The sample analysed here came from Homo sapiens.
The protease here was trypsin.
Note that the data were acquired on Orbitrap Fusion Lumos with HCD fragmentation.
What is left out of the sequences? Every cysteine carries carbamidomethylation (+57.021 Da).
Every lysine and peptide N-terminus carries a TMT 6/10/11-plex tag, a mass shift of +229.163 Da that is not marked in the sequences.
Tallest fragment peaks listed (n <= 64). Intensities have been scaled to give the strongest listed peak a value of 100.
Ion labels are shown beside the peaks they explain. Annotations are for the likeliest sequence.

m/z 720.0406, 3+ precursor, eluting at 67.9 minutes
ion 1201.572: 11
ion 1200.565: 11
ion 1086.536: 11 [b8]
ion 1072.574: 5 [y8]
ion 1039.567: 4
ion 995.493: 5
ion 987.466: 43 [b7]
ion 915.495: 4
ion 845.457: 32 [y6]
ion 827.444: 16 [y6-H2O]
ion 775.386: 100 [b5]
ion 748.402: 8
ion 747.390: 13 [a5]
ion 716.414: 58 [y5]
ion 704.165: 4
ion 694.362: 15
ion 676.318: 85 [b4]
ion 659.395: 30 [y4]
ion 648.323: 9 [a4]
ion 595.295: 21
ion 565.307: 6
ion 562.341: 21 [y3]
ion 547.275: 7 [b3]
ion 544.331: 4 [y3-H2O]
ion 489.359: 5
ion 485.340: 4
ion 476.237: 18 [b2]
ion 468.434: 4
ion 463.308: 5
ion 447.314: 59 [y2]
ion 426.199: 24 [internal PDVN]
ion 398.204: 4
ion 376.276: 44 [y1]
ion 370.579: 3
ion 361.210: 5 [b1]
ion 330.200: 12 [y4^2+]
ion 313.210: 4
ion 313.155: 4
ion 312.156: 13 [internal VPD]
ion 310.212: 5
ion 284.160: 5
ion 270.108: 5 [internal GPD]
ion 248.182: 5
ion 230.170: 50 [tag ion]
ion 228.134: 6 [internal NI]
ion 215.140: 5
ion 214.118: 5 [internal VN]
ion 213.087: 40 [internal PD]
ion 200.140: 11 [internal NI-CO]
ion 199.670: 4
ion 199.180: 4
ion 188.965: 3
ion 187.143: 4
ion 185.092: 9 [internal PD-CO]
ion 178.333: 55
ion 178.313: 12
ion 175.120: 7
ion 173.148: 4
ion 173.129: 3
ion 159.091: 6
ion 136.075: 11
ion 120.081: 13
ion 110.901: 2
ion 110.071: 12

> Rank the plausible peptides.
MDAEVPDVNIEGPDAK
Estimated confidence: almost certain

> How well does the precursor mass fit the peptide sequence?
A theoretical m/z of 720.0416 puts the error at -1.4 ppm.